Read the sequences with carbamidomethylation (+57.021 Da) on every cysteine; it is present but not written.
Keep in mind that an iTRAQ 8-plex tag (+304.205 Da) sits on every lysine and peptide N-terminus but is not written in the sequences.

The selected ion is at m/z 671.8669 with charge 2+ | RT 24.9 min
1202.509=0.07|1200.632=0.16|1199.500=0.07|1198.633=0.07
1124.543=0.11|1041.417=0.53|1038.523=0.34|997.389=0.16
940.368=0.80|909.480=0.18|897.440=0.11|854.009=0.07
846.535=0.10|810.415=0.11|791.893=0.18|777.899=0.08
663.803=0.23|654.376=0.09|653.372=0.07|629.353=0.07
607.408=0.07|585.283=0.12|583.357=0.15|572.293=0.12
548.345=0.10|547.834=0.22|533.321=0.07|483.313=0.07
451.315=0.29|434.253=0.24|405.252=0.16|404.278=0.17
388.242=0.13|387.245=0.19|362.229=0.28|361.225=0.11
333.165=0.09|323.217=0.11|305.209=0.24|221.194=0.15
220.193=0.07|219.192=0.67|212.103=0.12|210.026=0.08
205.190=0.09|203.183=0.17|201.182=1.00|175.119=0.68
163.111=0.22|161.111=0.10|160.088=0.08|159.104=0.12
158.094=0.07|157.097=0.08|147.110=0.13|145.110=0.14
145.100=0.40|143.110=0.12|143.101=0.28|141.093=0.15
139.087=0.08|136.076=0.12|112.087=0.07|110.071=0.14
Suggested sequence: EVTVQGSYR
Estimated probability: 0.90
Also possible: none
Elemental formula: C51[13C]7H95N16[15N]O19; Calculated monoisotopic mass: 1341.7195 Da; Error: -0.2 ppm; Share of listed intensity explained: 13%; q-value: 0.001; Protein: VWFD domain-containing protein (C7M84_007698, A0A3R7PQD4); Neutral mass: 1341.719 Da
Labelled peaks: y1 = 175.12; y7 = 810.42; y8 = 909.48; b1 = 434.25; b2 = 533.32; y1-NH3 = 158.09; immonium R-NH3 = 112.09; immonium Y = 136.08

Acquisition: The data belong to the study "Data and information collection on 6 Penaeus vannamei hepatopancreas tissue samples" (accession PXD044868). Taxonomy: Penaeus vannamei. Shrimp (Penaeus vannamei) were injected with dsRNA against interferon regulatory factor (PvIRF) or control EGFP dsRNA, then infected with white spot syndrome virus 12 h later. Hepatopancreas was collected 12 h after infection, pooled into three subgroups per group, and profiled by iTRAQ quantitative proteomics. Conditions of this sample: material: hepatopancreas; treatment: white spot syndrome virus infection; time: 12 h post infection. Digestion: trypsin. The instrument used was Q Exactive HF.